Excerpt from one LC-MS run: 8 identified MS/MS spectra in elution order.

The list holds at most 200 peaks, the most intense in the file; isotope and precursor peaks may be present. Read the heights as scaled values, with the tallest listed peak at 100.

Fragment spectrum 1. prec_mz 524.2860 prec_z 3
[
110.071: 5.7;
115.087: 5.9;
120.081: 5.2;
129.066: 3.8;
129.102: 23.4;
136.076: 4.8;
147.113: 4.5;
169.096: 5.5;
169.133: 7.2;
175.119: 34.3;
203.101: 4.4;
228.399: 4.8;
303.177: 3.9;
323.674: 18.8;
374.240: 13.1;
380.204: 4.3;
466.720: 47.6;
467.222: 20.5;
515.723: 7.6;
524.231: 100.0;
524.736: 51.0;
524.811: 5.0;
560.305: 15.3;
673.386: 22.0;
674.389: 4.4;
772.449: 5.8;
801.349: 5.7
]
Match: AAKESNTPVIADGGIK (probable)
Mods: none | Neutral mass: 1569.836 Da | Order taken from the database: A1-P8, A11-D12, G13-I15
Fragment annotation:
* 115.087 = a2
* 129.102 = y1-H2O
* 147.113 = y1
* 374.240 = y4
* 560.305 = y6
* 673.386 = y7
* 674.389 = y7 isotope
* 772.449 = y8

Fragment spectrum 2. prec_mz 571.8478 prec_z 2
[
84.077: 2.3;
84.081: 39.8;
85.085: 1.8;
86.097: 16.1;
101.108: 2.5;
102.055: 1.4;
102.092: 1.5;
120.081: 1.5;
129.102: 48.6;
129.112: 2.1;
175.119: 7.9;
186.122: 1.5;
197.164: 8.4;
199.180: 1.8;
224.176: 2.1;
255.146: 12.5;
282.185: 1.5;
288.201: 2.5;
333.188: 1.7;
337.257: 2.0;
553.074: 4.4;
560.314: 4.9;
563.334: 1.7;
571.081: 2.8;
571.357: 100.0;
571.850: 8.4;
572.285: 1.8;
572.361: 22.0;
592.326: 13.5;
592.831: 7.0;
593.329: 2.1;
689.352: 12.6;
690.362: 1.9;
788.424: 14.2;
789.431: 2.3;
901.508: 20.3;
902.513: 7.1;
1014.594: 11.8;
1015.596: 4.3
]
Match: KLLVEQVTGR (confident)
Mods: none | Neutral mass: 1141.681 Da | Order taken from the database: Q6-V7, T8-G9
Fragment annotation:
* 84.081 = K-NH3 immonium
* 85.085 = K-NH3 immonium isotope
* 86.097 = L/I immonium
* 101.108 = a1
* 102.055 = E immonium
* 129.112 = R immonium
* 175.119 = y1
* 224.176 = b2-H2O
* 333.188 = y3
* 337.257 = b3-H2O
* 560.314 = y5
* 563.334 = precursor-NH3²⁺
* 571.850 = precursor²⁺
* 689.352 = y6
* 690.362 = y6 isotope
* 788.424 = y7
* 789.431 = y7 isotope
* 901.508 = y8
* 902.513 = y8 isotope
* 1014.594 = y9
* 1015.596 = y9 isotope

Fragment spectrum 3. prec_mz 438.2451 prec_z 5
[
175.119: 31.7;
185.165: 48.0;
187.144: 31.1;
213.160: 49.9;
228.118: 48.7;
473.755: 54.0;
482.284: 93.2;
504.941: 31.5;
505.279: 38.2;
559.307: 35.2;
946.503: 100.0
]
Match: VLIDYAGPNVAKPMHVGHLR (probable)
Mods: none | Neutral mass: 2186.189 Da | Order taken from the database: V1-L2, I3-A6, G7-K12, P13-V16, G17-L19
Fragment annotation:
* 175.119 = y1
* 185.165 = a2
* 213.160 = b2
* 473.755 = y8²⁺
* 482.284 = y4
* 504.941 = y14³⁺
* 505.279 = y14³⁺ isotope
* 946.503 = y8

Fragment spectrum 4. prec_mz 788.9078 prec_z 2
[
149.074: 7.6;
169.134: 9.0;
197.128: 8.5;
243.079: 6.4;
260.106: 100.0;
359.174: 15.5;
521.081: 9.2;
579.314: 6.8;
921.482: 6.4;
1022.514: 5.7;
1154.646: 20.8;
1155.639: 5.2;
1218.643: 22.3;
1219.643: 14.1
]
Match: MQVPVTGDAVATLM(ox)K (probable)
Mods: oxidation on M14 | Neutral mass: 1575.801 Da | Order taken from the database: M1-Q2, P4-V5, T6-V10, A11-K15
Fragment annotation:
* 169.134 = int(VP-CO)
* 197.128 = int(VP)
* 243.079 = b2-NH3
* 260.106 = b2
* 359.174 = b3
* 579.314 = y5
* 1022.514 = y10
* 1154.646 = y12-CH4SO
* 1155.639 = y12-CH4SO isotope
* 1218.643 = y12
* 1219.643 = y12 isotope

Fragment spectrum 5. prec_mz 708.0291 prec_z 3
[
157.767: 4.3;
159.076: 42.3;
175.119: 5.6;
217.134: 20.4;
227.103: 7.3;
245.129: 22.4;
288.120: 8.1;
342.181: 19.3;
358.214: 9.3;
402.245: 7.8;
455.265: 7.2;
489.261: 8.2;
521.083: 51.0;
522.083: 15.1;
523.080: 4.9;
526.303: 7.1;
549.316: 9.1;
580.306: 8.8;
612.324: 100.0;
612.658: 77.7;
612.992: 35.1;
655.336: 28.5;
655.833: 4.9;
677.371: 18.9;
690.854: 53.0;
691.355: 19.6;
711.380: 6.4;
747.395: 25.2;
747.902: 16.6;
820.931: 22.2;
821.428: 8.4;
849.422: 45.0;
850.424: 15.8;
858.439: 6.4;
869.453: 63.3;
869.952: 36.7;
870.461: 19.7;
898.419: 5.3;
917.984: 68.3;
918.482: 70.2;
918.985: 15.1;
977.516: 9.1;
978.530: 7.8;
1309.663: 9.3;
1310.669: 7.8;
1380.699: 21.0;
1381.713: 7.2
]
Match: SAEPPFIAGGAFKGDQFGAVR (confident)
Mods: none | Neutral mass: 2121.065 Da | Order taken from the database: S1-A2, G9-F12, G14-D15, G18-V20
Fragment annotation:
* 159.076 = b2
* 175.119 = y1
* 217.134 = int(PF-CO)
* 227.103 = int(EP)
* 245.129 = int(PF)
* 288.120 = b3
* 342.181 = int(PPF)
* 358.214 = int(PFI)
* 402.245 = y4
* 455.265 = int(PPFI)
* 489.261 = y9²⁺
* 526.303 = int(PPFIA)
* 549.316 = y5
* 612.324 = y18³⁺
* 612.658 = y18³⁺ isotope
* 612.992 = y18³⁺ 2nd isotope
* 655.336 = y13²⁺
* 655.833 = y13²⁺ isotope
* 677.371 = y6
* 690.854 = y14²⁺
* 691.355 = y14²⁺ isotope
* 747.395 = y15²⁺
* 747.902 = y15²⁺ isotope
* 820.931 = y16²⁺
* 821.428 = y16²⁺ isotope
* 849.422 = y8
* 850.424 = y8 isotope
* 869.453 = y17²⁺
* 869.952 = y17²⁺ isotope
* 870.461 = y17²⁺ 2nd isotope
* 917.984 = y18²⁺
* 918.482 = y18²⁺ isotope
* 918.985 = y18²⁺ 2nd isotope
* 977.516 = y9
* 1309.663 = y13
* 1310.669 = y13 isotope
* 1380.699 = y14
* 1381.713 = y14 isotope

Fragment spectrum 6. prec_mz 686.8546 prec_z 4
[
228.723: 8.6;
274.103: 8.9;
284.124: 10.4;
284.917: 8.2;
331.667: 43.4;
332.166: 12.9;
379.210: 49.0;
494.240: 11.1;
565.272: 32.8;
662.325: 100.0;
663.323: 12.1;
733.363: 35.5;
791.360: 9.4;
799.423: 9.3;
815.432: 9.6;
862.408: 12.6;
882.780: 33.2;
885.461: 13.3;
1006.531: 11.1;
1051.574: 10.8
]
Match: VSDAEAAFDKIGRQPAILEAPADFGR (probable)
Mods: none | Neutral mass: 2743.389 Da | Order taken from the database: V1-F8, D9-I11, G12-I17, F24-R26
Fragment annotation:
* 274.103 = int(SDA)
* 284.124 = b3-H2O
* 331.667 = y6²⁺
* 332.166 = y6²⁺ isotope
* 379.210 = y3
* 494.240 = y4
* 565.272 = y5
* 662.325 = y6
* 663.323 = y6 isotope
* 733.363 = y7
* 791.360 = b8
* 799.423 = y15²⁺
* 862.408 = y8
* 885.461 = b17²⁺
* 1006.531 = b19²⁺

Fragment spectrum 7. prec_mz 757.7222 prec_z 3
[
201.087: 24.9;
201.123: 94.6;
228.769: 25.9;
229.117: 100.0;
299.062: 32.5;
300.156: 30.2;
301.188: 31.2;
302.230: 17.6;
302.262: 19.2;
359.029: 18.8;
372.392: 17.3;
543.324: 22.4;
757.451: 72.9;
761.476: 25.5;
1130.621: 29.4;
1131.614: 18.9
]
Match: DLAELEGQLGDPDLYVKNPGK (probable)
Mods: none | Neutral mass: 2270.145 Da | Order taken from the database: D1-L2, E4-D11, P12-V16, K17-N18, P19-K21
Fragment annotation:
* 201.087 = int(AE)
* 201.123 = a2
* 229.117 = b2
* 300.156 = b3
* 301.188 = y3
* 543.324 = y5
* 1130.621 = y10

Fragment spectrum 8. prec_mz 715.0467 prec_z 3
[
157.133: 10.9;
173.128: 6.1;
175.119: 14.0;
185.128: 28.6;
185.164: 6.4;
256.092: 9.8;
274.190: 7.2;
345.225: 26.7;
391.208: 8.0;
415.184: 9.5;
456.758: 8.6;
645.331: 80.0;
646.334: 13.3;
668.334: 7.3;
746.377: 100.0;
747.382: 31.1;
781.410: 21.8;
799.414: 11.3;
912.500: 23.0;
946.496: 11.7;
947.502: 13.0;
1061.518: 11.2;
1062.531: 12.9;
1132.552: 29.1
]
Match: IASPSETILVADSLTGQDAVR (confident)
Mods: none | Neutral mass: 2142.118 Da | Order taken from the database: I1-A2, S3-I8, S13-L14, G16-D18
Fragment annotation:
* 157.133 = a2
* 175.119 = y1
* 185.128 = b2
* 274.190 = y2
* 345.225 = y3
* 415.184 = int(PSET)
* 645.331 = y6
* 646.334 = y6 isotope
* 746.377 = y7
* 747.382 = y7 isotope
* 781.410 = b8-H2O
* 799.414 = b8
* 912.500 = b9
* 946.496 = y9
* 947.502 = y9 isotope
* 1061.518 = y10
* 1062.531 = y10 isotope
* 1132.552 = y11

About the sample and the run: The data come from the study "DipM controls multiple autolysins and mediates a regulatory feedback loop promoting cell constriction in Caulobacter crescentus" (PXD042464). Organism: Caulobacter vibrioides. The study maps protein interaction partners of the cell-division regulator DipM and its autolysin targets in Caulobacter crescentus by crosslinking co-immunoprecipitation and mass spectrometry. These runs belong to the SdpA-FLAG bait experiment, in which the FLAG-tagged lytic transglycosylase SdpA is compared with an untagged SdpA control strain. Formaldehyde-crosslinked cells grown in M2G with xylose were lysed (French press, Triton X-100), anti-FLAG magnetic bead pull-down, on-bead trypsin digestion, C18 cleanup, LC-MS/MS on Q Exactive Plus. The sample: strain: NA1000 derivative; material: cells; extract: anti-FLAG co-immunoprecipitation after formaldehyde crosslinking. Proteolysis: trypsin. How were the spectra acquired? On Q Exactive Plus, using HCD.